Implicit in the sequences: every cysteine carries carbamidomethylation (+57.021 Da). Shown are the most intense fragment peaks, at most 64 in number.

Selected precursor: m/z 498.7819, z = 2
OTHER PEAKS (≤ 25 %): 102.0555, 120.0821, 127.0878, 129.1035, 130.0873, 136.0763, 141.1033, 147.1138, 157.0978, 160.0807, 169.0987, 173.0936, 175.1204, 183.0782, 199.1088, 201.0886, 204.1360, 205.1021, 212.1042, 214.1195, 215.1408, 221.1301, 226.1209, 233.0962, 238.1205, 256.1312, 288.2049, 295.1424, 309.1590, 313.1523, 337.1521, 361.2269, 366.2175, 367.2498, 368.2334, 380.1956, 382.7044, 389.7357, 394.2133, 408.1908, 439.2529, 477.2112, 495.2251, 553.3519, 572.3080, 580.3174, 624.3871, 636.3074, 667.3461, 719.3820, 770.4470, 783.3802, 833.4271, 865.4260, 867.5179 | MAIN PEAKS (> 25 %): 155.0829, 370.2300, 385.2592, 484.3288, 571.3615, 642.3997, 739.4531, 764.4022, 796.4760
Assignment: Q[Deamidated]AGPASVPLR
Reliability: 0.99
Formula: C43H73N13O14 | Calculated mass: 995.5400 Da | Precursor error: +9.3 ppm | Intensity explained: 75% | Protein: Protein disulfide-isomerase A3 (PDIA3, P30101) | Measured neutral mass: 995.549 Da
Peak assignments: 175.1204 y1 | 288.2049 y2 | 385.2592 y3 | 484.3288 y4 | 571.3615 y5 | 642.3997 y6 | 739.4531 y7 | 370.2300 y7++ | 796.4760 y8 | 867.5179 y9 | 201.0886 b2 | 367.2498 y3-H2O | 368.2334 y3-NH3 | 553.3519 y5-H2O | 624.3871 y6-H2O | 361.2269 y7-H2O++ | 389.7357 y8-H2O++ | 183.0782 b2-H2O | 337.1521 b4-H2O | 408.1908 b5-H2O | 495.2251 b6-H2O | 102.0555 a1 | 173.0936 a2 | 127.0878 internal GP-CO | 141.1033 internal PA-CO | 155.0829 internal GP | 169.0987 internal PA | 226.1209 internal AGP | 238.1205 internal PAS-H2O | 256.1312 internal PAS | 313.1523 internal GPAS

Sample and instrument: The material is from Homo sapiens. The sample: strain: RKO; material: cell lysate; health: colorectal cancer; treatment: vehicle (DMSO). The protein sample was treated with trypsin for digestion. The measurements used Orbitrap Fusion Lumos as the mass spectrometer and HCD for fragmentation.